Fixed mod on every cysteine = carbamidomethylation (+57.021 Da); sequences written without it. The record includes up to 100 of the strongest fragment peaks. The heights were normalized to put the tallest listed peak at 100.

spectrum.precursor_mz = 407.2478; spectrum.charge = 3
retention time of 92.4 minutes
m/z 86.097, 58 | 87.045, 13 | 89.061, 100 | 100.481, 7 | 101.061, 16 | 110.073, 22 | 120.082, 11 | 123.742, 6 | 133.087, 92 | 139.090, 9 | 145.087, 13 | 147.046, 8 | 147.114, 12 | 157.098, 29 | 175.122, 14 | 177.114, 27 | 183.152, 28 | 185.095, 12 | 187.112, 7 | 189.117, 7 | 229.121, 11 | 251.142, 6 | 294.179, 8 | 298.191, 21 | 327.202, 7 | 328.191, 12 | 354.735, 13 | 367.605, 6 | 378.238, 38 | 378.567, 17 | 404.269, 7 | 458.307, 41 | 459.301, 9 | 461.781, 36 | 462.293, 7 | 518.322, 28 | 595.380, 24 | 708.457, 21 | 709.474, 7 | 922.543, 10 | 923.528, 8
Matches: {"SPIDVLHGLIR": 0.99}
Mass error: +10.7 ppm; Share of listed intensity explained: 47%; Termini: one end was not made by the enzyme
Marked peaks: 175.122 [y1], 458.307 [y4], 595.380 [y5], 298.191 [y5++], 708.457 [y6], 354.735 [y6++], 404.269 [y7++], 922.543 [y8], 461.781 [y8++], 518.322 [y9++], 378.238 [y10+++], 185.095 [b2], 157.098 [a2], 328.191 [int IDV], 86.097 [immonium L/I], 110.073 [immonium H]

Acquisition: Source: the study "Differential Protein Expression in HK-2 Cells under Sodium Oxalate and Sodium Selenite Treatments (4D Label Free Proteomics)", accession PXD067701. Organism of origin: Homo sapiens. Sample details: strain: HK-2; material: cells; treatment: sodium oxalate. Protease for the digest: trypsin. Spectra from Q Exactive, fragmentation method HCD.